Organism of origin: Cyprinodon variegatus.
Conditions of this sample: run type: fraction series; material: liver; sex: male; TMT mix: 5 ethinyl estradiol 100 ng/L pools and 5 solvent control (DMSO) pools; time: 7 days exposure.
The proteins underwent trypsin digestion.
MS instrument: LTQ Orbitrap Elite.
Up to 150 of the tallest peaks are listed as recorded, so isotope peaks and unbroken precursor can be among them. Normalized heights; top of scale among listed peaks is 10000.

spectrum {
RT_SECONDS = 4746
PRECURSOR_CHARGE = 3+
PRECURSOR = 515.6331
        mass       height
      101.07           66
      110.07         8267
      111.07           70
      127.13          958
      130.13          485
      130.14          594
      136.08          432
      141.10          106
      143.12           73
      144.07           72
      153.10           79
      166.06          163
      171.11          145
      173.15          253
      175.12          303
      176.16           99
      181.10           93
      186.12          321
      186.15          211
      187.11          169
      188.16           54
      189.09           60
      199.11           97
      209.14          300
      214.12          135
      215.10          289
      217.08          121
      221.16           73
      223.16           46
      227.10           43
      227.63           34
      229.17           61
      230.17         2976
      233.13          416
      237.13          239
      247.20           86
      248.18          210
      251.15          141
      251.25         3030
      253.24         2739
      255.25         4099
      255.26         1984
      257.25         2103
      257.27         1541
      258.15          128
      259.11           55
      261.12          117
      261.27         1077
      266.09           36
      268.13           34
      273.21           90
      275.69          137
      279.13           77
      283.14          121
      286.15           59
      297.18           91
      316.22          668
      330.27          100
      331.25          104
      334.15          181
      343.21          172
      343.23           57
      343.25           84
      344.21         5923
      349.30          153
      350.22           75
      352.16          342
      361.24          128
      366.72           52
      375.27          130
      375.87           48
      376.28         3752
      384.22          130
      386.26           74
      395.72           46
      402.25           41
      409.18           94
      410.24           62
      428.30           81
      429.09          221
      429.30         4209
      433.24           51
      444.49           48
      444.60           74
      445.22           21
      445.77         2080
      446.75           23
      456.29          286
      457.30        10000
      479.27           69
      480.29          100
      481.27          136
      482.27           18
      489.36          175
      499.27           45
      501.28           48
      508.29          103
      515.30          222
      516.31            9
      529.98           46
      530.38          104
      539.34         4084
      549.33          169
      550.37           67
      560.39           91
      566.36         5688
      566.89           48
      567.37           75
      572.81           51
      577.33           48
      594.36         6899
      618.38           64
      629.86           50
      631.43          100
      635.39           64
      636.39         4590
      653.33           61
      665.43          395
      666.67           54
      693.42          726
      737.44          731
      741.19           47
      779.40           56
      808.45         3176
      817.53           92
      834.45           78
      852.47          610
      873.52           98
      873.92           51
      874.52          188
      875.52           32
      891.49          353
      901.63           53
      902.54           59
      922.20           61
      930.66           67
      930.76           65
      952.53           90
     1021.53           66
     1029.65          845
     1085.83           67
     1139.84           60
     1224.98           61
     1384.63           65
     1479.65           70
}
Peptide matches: {"[TMT6plex]-NIHVDTPYK[TMT6plex]": "secure"}
Formula: C65[13C]8H115N15[15N]2O19; Calculated mass: 1543.8764 Da; Precursor error: +0.7 ppm; Matched intensity: 70%; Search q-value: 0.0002
Marked peaks:
110.07,H immonium
127.13,tag reporter
130.13,tag reporter
130.14,tag reporter
136.08,Y immonium
171.11,int(TP-28)
181.10,int(TP-18)
187.11,int(VD-28)
189.09,int(DT-28)
199.11,int(TP)
209.14,int(HV-28)
215.10,int(VD)
217.08,int(DT)
223.16,int(IH-28)
230.17,cleaved tag
233.13,int(PY-28)
237.13,int(HV)
251.15,int(IH)
261.12,int(PY)
316.22,a1
344.21,b1
350.22,int(IHV)
352.16,int(HVD)
376.28,y1
395.72,b5-18^2
429.30,a2
457.30,b2
539.34,y2
566.36,a3
567.37,a3 isotope
577.33,b3-17
594.36,b3
618.38,y3-18
636.39,y3
737.44,y4
808.45,b5
834.45,y5-18
852.47,y5
891.49,b6-18